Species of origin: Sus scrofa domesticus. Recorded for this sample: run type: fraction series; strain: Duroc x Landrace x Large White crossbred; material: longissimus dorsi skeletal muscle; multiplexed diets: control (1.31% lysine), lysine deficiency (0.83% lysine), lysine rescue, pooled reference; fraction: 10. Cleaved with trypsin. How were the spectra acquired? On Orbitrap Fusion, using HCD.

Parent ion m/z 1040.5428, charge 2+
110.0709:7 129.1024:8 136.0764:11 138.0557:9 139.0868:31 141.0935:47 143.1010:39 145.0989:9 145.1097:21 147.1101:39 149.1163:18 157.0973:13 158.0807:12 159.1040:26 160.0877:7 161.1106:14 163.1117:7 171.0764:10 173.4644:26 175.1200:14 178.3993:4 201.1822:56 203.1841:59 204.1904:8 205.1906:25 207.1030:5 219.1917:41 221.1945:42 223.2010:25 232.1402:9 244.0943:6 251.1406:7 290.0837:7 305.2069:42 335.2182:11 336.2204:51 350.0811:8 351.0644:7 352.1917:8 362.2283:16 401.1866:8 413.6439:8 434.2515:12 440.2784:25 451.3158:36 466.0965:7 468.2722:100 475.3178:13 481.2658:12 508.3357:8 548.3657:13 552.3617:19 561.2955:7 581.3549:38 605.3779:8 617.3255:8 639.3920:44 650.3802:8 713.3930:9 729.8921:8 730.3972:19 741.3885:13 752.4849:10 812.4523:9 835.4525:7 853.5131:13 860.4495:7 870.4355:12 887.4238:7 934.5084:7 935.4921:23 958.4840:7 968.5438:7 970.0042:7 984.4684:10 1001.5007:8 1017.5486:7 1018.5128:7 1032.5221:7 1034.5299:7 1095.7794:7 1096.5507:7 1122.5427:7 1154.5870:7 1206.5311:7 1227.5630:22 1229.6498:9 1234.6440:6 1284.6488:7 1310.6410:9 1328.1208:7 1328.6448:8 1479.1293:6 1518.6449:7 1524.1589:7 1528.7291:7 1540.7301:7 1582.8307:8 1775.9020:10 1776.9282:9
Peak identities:
- y1, 451.3158
- y2, 552.3617
- y3, 639.3920
- y4, 752.4849
- y5, 853.5131
- y6, 968.5438
- b1, 468.2722
- b2, 581.3549
- b3, 741.3885
- b4, 870.4355
- b5, 984.4684
- b7, 1227.5630
- b10, 1528.7291
- a1, 440.2784
- a3, 713.3930
- immonium Y, 136.0764
Sequences that fit:
1. [iTRAQ8plex]-YIC[Carbamidomethyl]ENQDTISTK[iTRAQ8plex] [almost certain, 99%]
Modifications: an iTRAQ 8-plex tag on the N-terminus, carbamidomethylation on C3 and an iTRAQ 8-plex tag on K12 | Calculated monoisotopic mass: 2079.0768 Da | Bond coverage: 11 of 11 | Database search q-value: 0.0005 | Observed mass: 2079.071 Da | Order taken from the database: none